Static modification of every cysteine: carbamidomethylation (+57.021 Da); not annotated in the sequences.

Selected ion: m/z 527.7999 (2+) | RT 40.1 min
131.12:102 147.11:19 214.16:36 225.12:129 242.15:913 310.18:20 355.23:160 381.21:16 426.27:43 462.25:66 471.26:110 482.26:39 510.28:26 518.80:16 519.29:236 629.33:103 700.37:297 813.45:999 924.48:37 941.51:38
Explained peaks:
813.45: y7
242.15: b2
700.37: y6
519.29: prec-17^2
355.23: b3
225.12: b2-17
471.26: y8^2
629.33: y5
462.25: y8-18^2
426.27: b4
482.26: y4
941.51: y8
924.48: y8-17
214.16: a2
310.18: y2
147.11: y1
518.80: prec-18^2
381.21: y3
Match: LQLAFTAYK (almost certain, 99%)
Formula: C51H79N11O13; Neutral mass: 1053.585 Da; Order not shown by the fragments: none

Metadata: Recorded for this sample: run type: standard. How were the ions fragmented? By HCD. Sample: chemically synthesised peptides.